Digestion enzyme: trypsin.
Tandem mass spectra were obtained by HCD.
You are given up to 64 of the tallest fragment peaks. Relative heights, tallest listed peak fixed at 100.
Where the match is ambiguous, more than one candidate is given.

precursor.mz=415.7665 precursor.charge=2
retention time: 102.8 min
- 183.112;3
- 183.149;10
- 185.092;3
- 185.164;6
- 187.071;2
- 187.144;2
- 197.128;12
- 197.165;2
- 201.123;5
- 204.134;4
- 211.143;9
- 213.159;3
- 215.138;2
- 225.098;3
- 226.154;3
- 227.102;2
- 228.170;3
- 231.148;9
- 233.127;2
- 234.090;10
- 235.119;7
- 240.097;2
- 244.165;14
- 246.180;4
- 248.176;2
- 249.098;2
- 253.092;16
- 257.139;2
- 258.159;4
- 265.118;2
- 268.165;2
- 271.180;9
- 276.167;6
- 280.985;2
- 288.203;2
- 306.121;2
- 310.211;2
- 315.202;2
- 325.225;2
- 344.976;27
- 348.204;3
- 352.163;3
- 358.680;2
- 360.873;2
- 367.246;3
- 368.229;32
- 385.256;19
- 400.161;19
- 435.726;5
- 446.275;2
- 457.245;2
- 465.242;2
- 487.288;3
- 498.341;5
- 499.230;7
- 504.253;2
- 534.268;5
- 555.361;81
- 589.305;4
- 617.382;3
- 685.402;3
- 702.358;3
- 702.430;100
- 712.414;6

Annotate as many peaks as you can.
288.20 is y2; 385.26 is y3; 498.34 is y4; 555.36 is y5; 702.43 is y6; 446.28 is b4; 271.18 is y2-NH3; 367.25 is y3-H2O; 368.23 is y3-NH3; 685.40 is y6-NH3; 258.16 is b2-H2O; 248.18 is a2; 183.15 is int(LP-CO); 211.14 is int(LP); 268.17 is int(GLP)

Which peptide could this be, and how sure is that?
KFGLPIR
ID confidence: 0.99

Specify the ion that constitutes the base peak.
m/z 702.430 is y6: the last 6 residues (FGLPIR), charge 1+.

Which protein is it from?
Leucine--tRNA ligase (leuS, Q8KBY2), residues 349 to 355.

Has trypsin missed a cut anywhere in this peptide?
1 found, after K1.